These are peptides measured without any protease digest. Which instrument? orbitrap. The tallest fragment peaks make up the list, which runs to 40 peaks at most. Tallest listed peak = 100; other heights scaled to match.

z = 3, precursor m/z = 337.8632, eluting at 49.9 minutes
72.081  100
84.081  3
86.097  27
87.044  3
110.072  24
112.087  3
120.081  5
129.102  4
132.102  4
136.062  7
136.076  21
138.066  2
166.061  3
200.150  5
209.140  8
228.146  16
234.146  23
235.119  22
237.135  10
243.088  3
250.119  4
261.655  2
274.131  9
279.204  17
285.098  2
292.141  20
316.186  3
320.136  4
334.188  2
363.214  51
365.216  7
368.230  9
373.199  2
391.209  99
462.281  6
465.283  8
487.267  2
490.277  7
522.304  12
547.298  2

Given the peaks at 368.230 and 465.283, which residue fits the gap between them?
Spacing 97.053 -> proline (P), residue mass 97.053.

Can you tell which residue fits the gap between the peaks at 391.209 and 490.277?
Here the gap is 99.068, a match for valine (V) with its residue mass of 99.068.

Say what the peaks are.
72.08,V immonium
86.10,L/I immonium
110.07,H immonium
112.09,R-NH3 immonium
132.10,y1
136.08,Y immonium
200.15,a2
209.14,int(HV-CO)
228.15,b2
235.12,int(PH)
237.14,int(HV)
261.66,y5++
292.14,int(GPH)
334.19,int(PHV)
363.21,a3
368.23,y3
373.20,b3-H2O
391.21,b3
462.28,a4
465.28,y4
490.28,b4
522.30,y5
547.30,b5

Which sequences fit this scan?
RAYVGPHVL, probability 0.99

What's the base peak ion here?
The identity of the m/z 72.081 peak is V immonium: the immonium ion of valine.

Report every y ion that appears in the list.
y1, y3, y4 and y5.

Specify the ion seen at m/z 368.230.
The ion at m/z 368.230 is y3, corresponding to the last 3 residues (HVL), charge 1+.

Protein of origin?
Polyamine-transporting ATPase 13A2 (ATP13A2, Q9NQ11), residues 384 to 392.